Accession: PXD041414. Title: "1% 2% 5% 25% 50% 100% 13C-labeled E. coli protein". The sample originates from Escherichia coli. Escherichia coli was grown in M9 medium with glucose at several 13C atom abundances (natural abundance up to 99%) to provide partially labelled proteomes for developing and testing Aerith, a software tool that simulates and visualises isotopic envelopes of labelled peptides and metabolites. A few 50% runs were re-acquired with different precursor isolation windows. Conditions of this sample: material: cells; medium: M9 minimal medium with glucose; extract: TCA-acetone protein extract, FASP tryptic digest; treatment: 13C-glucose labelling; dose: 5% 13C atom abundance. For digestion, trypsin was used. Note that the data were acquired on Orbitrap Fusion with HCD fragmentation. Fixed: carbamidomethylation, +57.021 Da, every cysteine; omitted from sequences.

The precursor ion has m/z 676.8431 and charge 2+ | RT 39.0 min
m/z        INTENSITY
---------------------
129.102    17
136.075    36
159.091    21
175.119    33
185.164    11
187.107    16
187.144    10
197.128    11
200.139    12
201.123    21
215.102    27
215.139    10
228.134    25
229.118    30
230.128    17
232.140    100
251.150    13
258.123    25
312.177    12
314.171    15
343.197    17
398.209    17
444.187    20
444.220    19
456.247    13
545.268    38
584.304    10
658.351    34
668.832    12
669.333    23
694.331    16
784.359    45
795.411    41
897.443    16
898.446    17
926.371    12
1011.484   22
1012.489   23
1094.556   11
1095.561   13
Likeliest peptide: LDINIDEEVHR
Estimated confidence: 99%
Molecular formula: C57H93N17O21
Precursor error: -1.1 ppm
Bond coverage: 7 of 10
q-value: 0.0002
Species: Escherichia coli
Observed mass: 1351.672 Da
Labelled peaks: 175.12 y1; 312.18 y2; 669.33 y5; 784.36 y6; 897.44 y7; 1011.48 y8; 229.12 b2; 456.25 b4; 201.12 a2; 898.45 y7 isotope; 1012.49 y8 isotope
Likely co-fragmented peptide: WAADIHITPDGR, 2+, precursor 676.34. Ions: 232.14 y2; 258.12 b2; 444.19 b4; 444.22 y4; 545.27 y5; 658.35 y6; 694.33 b6; 795.41 y7; 1094.56 y10